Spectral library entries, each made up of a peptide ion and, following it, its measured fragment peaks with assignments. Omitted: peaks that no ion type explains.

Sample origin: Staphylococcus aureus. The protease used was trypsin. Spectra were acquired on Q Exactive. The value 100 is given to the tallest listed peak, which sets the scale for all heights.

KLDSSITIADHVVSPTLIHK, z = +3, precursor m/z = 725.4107
  (129.102,68) y1-H2O
  (237.134,7) int. HV
  (242.186,9) b2
  (266.160,31) y2-H2O
  (284.171,60) y2
  (357.212,13) b3
  (397.255,15) y3
  (644.360,11) b6
  (708.438,30) y6
  (719.407,14) precursor-H2O(3+)
  (745.407,10) b7
  (777.461,7) y7-H2O
  (795.471,43) y7
  (840.482,8) b8-H2O
  (858.491,10) b8
  (876.530,11) y8-H2O
  (894.538,94) y8
  (929.531,12) b9
  (993.607,26) y9
  (1044.555,66) b10
  (1130.666,27) y10
  (1153.618,35) a11
  (1181.613,100) b11
  (1252.685,11) a12
  (1280.680,42) b12
  (1316.723,13) y12
  (1379.750,13) b13
  (1466.786,13) b14
  (1530.857,9) y14
  (1646.873,15) b16-H2O
  (1759.952,12) b17-H2O
  (1777.962,19) b17
  (1818.010,20) y17
  (1891.051,9) b18
  (1916.022,14) y18-NH3
  (1933.034,42) y18
  (2028.110,9) b19
  (2046.116,43) y19
Probability: 99%

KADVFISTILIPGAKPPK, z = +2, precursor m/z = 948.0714
  (129.102,8) y1-H2O
  (183.149,8) int. IP-CO
  (211.144,7) int. IP
  (226.117,6) int. PGA
  (244.165,12) y2
  (341.218,100) y3
  (354.213,35) int. PGAK
  (386.240,11) a4
  (414.234,15) b4
  (451.267,9) int. PGAKP
  (674.383,32) b6
  (694.423,66) y7
  (807.507,14) y8
  (862.466,12) b8
  (920.592,23) y9
  (957.546,15) b9-H2O
  (975.551,16) b9
  (1033.678,8) y10
  (1088.642,31) b10
  (1134.724,14) y11
  (1201.717,64) b11
  (1221.753,35) y12
  (1554.923,16) b15
Probability: 99%

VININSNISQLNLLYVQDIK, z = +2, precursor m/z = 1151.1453
  (147.112,6) y1
  (185.164,21) a2
  (200.139,23) int. IN-CO
  (202.082,5) int. NS
  (213.159,21) b2
  (228.133,29) int. IN
  (244.092,8) int. QD
  (260.197,16) y2
  (316.125,6) int. NSN
  (327.202,100) b3
  (341.218,10) int. INI
  (342.176,11) int. NIN
  (357.175,6) int. QDI
  (375.222,17) y3
  (412.292,18) a4
  (429.208,17) int. NINS
  (440.287,24) b4
  (485.270,8) y4-H2O
  (503.281,40) y4
  (506.222,10) int. YVQD
  (554.329,8) b5
  (602.350,56) y5
  (623.351,5) b6-H2O
  (641.359,6) b6
  (738.380,7) b7-NH3
  (755.400,7) b7
  (765.413,71) y6
  (851.461,10) b8-NH3
  (868.490,18) b8
  (878.497,28) y7
  (991.585,20) y8
  (1105.623,26) y9
  (1196.662,6) b11
  (1218.707,13) y10
  (1346.765,11) y11
  (1433.792,47) y12
  (1546.885,9) y13
  (1861.997,8) y16
Probability: 99%

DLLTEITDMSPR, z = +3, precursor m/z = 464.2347
  (175.118,12) y1
  (187.143,6) int. LT-CO
  (189.086,4) int. TD-CO
  (197.128,11) int. LT-H2O
  (201.123,76) a2
  (203.102,7) int. TE-CO
  (213.086,4) int. TE-H2O
  (215.138,11) int. LT
  (217.081,11) int. TD
  (229.118,35) b2
  (231.097,15) int. TE
  (255.144,21) y2-NH3
  (272.171,23) y2
  (326.170,19) int. LTE-H2O
  (342.178,4) y3-NH3
  (342.201,14) b3
  (344.180,10) int. LTE
  (359.203,53) y3
  (425.238,17) b4-H2O
  (443.249,10) b4
  (459.205,4) int. EITD
  (472.233,4) y4-H2O
  (490.243,100) y4
  (554.281,28) b5-H2O
  (572.290,9) b5
  (587.256,7) y5-H2O
  (605.269,97) y5
  (688.307,8) y6-H2O
  (706.316,56) y6
  (801.393,5) y7-H2O
  (819.404,19) y7
  (930.430,6) y8-H2O
  (948.447,16) y8
Probability: 99%

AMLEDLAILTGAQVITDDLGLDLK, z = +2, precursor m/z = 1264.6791
  (203.085,12) b2
  (260.196,15) y2
  (300.155,13) int. DLA
  (316.168,10) b3
  (358.159,20) int. LED
  (375.223,22) y3
  (429.197,9) int. EDLA
  (488.307,7) y4
  (489.200,11) int. MLED
  (542.227,13) b5-H2O
  (545.328,35) y5
  (560.237,25) b5
  (645.326,7) a6
  (655.310,11) b6-H2O
  (658.411,35) y6
  (673.320,37) b6
  (716.363,14) a7
  (726.350,16) b7-H2O
  (744.358,100) b7
  (773.438,27) y7
  (829.446,9) a8
  (857.442,62) b8
  (888.464,21) y8
  (970.529,15) b9
  (989.513,47) y9
  (1071.570,9) b10
  (1102.597,54) y10
  (1201.664,29) y11
  (1312.696,15) y12-NH3
  (1329.719,25) y12
  (1400.759,25) y13
  (1457.780,79) y14
  (1558.828,93) y15
  (1671.911,76) y16
  (1784.996,29) y17
  (1856.030,16) y18
Probability: 99%